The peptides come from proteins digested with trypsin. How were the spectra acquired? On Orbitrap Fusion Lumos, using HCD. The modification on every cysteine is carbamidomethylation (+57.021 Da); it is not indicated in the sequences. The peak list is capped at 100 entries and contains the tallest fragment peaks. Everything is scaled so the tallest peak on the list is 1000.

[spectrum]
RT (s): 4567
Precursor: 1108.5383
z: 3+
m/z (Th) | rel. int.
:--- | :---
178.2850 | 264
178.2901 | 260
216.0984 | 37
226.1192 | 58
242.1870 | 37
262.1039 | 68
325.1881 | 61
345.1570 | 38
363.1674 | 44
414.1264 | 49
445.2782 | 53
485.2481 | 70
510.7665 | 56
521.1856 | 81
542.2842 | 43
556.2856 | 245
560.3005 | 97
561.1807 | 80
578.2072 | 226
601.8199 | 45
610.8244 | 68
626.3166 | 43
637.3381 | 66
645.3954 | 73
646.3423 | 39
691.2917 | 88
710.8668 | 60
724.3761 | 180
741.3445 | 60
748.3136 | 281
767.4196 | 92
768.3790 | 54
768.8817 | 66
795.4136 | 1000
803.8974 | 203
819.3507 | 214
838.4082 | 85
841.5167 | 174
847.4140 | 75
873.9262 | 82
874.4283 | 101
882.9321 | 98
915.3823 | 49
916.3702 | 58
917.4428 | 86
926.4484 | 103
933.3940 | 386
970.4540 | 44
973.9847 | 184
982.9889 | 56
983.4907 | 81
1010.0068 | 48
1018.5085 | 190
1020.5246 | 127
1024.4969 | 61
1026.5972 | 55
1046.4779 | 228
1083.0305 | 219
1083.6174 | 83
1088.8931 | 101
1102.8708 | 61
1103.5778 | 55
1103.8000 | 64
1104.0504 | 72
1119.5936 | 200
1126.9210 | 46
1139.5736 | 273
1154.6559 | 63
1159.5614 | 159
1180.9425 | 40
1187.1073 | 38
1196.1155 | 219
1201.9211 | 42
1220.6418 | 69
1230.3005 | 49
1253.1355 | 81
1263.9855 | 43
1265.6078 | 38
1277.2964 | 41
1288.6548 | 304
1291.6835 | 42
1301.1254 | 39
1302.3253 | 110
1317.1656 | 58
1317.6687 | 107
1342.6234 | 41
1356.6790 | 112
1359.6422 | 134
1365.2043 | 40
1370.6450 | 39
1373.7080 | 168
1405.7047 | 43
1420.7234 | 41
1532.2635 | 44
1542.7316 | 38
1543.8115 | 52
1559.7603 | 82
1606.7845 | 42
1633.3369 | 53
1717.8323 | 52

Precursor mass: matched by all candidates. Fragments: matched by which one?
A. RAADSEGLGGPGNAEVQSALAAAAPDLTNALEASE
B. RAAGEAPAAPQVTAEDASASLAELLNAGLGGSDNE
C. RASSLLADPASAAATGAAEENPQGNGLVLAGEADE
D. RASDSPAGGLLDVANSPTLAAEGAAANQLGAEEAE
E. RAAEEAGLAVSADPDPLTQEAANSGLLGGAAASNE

(B)
Matched ions (b and y): 3 for A, 41 for B, 0 for C, 1 for D and 4 for E.

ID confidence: high
Ion assignments: 226.1192 (internal PQ), 262.1039 (y2), 325.1881 (internal PQV), 485.2481 (b5), 510.7665 (b11²⁺), 521.1856 (y5), 556.2856 (b6), 560.3005 (b12²⁺), 561.1807 (y6-NH3), 578.2072 (y6), 601.8199 (b13-H2O²⁺), 610.8244 (b13²⁺), 626.3166 (internal PQVTAE), 637.3381 (b14-H2O²⁺), 646.3423 (b14²⁺), 691.2917 (y7), 710.8668 (b15²⁺), 724.3761 (b8), 748.3136 (y8), 767.4196 (a9), 768.3790 (b16²⁺), 768.8817 (b16²⁺ 13C), 795.4136 (b9), 803.8974 (b17²⁺), 819.3507 (y9), 838.4082 (b18-H2O²⁺), 847.4140 (b18²⁺), 873.9262 (b19-H2O²⁺), 874.4283 (b19-H2O²⁺ 13C), 882.9321 (b19²⁺), 915.3823 (y10-H2O), 916.3702 (y10-NH3), 917.4428 (b20-H2O²⁺), 926.4484 (b20²⁺), 933.3940 (y10), 973.9847 (b21-H2O²⁺), 982.9889 (b21²⁺), 983.4907 (b21²⁺ 13C), 1018.5085 (b22²⁺), 1020.5246 (b11), 1046.4779 (y11), 1083.0305 (b23²⁺), 1102.8708 (precursor-NH3³⁺), 1119.5936 (b12), 1139.5736 (b24²⁺), 1159.5614 (y12), 1187.1073 (b25-H2O²⁺), 1196.1155 (b25²⁺), 1220.6418 (b13), 1253.1355 (b26²⁺), 1288.6548 (b27²⁺), 1291.6835 (b14), 1317.1656 (b28²⁺), 1317.6687 (b28²⁺ 13C), 1342.6234 (y14-NH3), 1359.6422 (y14), 1365.2043 (b29-NH3²⁺), 1373.7080 (b29²⁺), 1420.7234 (b15), 1542.7316 (y16-NH3), 1559.7603 (y16), 1606.7845 (b17), 1717.8323 (y18)